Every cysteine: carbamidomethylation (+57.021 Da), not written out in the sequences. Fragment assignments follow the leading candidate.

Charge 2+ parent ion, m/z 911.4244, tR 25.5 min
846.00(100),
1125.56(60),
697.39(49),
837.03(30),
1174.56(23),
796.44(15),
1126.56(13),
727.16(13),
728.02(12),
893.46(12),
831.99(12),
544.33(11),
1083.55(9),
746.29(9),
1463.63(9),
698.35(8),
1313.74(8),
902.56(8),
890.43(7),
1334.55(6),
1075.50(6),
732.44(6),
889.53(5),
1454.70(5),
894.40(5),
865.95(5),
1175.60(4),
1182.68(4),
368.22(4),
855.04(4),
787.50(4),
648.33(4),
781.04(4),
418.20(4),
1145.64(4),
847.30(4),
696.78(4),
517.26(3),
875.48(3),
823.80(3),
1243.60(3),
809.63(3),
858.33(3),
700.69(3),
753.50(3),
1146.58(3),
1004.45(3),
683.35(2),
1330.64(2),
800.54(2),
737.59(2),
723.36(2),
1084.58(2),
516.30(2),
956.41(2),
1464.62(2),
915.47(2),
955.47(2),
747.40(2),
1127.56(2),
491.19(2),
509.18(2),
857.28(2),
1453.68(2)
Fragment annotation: y5 648.33, y6 +V 747.40, y8 +GA 875.48, y11 +GRG 1145.64, y13 +PA 1313.74, y14^2+ +C 737.59, y15^2+ +S 781.04, b4 509.18, b8 890.43, b10 +GG 1004.45, b11 +A 1075.50, b12 +V 1174.56, b13 +C 1334.55, b14 +E 1463.63, b15^2+ +K 796.44, b16^2+ +V 846.00, y7-H2O 800.54, y9-NH3 915.47, b4-H2O 491.19, b16-H2O^2+ 837.03, parent-H2O^2+ 902.56, b12 iso1 1175.60, b14 iso1 1464.62
Call: TCSCPAGRGGAVCEKVL (99%)
PTMs: only the fixed ones
Matched intensity: 45%
Bond coverage: 13 of 16
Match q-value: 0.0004
Organism: Homo sapiens
Observed mass: 1820.834 Da
Order taken from the database: T1-C2, P5-A6, G7-R8

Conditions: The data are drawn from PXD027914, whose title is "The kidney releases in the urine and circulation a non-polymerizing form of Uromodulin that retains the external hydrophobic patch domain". In terms of species, the sample is from Homo sapiens. Sample details: method: Orbitrap Fusion Lumos, chymotrypsin digest, CID. Proteins were cut into peptides with chymotrypsin. Method used for fragmentation: CID. The fragment scans are low resolution (about ±0.5 m/z).